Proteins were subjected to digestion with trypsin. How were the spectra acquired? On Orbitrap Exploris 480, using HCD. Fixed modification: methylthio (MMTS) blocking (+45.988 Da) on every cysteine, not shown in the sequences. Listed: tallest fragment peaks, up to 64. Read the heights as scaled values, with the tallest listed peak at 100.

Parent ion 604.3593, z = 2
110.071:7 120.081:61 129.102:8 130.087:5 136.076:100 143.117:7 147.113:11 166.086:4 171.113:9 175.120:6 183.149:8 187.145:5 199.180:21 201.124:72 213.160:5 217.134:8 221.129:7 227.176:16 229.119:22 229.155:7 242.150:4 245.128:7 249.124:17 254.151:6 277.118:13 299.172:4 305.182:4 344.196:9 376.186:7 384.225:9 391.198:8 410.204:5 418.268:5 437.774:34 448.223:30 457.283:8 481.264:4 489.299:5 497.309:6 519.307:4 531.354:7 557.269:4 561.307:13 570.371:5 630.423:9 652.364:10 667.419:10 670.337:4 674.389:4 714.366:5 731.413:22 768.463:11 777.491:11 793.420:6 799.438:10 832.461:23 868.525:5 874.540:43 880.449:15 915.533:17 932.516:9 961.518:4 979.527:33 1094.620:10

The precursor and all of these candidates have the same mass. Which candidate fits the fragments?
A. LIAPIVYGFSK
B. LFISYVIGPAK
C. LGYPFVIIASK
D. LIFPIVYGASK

C; LGYPFVIIASK.

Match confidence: near certain
Identified fragments:
immonium F 120.08
y1-H2O 129.10
y1-NH3 130.09
immonium Y 136.08
a2 143.12
y1 147.11
b2 171.11
y3 305.18
internal PFV 344.20
y4 418.27
y8^2 437.77
internal PFVI 457.28
y9^2 519.31
y5 531.35
y6 630.42
y7 777.49
y8 874.54
y10 1094.62
Another precursor seems to contribute: DIFTGLIGPM[Oxidation]K/2 at m/z 604.33, with b2 229.12, b3 376.19, y3 391.20, y4 448.22, y5 561.31, y6 674.39, y7 731.41, y8 832.46, y9 979.53